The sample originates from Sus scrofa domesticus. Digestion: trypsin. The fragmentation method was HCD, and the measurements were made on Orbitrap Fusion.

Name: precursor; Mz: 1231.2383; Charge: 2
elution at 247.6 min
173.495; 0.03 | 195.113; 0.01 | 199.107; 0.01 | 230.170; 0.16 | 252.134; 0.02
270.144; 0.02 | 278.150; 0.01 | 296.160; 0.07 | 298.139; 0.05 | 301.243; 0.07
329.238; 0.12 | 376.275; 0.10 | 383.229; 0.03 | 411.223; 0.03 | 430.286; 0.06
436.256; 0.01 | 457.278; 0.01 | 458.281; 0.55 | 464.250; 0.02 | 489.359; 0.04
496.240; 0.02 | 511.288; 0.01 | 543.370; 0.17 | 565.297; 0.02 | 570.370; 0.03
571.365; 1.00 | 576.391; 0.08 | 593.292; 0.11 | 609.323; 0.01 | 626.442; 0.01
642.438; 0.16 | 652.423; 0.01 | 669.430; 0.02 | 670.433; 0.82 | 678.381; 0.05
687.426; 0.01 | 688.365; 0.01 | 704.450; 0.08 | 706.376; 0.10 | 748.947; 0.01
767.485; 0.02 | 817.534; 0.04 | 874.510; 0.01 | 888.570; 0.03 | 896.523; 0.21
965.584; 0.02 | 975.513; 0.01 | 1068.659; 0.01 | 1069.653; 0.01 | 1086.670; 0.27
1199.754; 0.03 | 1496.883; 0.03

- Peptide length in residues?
  Number of residues: 19.

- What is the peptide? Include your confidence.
  [TMT6plex]-VELVPPTPAEIPTAIQSLK[TMT6plex] (confidence 99%)

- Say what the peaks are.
  195.11 -> internal PP, 199.11 -> internal PT, 230.17 -> tag ion, 252.13 -> internal TPA-H2O, 270.14 -> internal TPA, 278.15 -> internal PPT-H2O, 296.16 -> internal PPT, 298.14 -> internal PAE, 301.24 -> a1, 329.24 -> b1, 376.28 -> y1, 383.23 -> internal IPTA, 411.22 -> internal PAEI, 430.29 -> a2, 458.28 -> b2, 464.25 -> internal PPTPA, 489.36 -> y2, 496.24 -> internal PTPAE, 511.29 -> internal PTAIQ, 543.37 -> a3, 571.37 -> b3, 576.39 -> y3, 593.29 -> internal PPTPAE, 609.32 -> internal PTPAEI, 642.44 -> a4, 652.42 -> b4-H2O, 670.43 -> b4, 687.43 -> y4-NH3, 704.45 -> y4, 748.95 -> y12^2+, 767.49 -> b5, 817.53 -> y5, 888.57 -> y6, 896.52 -> y15^2+, 965.58 -> b7, 1068.66 -> y8-H2O, 1069.65 -> y8-NH3, 1086.67 -> y8, 1199.75 -> y9, 1496.88 -> y12

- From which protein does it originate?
  ATP synthase F(0) complex subunit g, mitochondrial (ATP5MG, A0A287A725), residues 36 to 54; the same sequence is also encoded elsewhere (other genes: 1).

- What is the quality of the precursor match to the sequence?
  m/z (calc) = 1231.2377; error = +0.5 ppm.

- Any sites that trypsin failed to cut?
  No missed sites.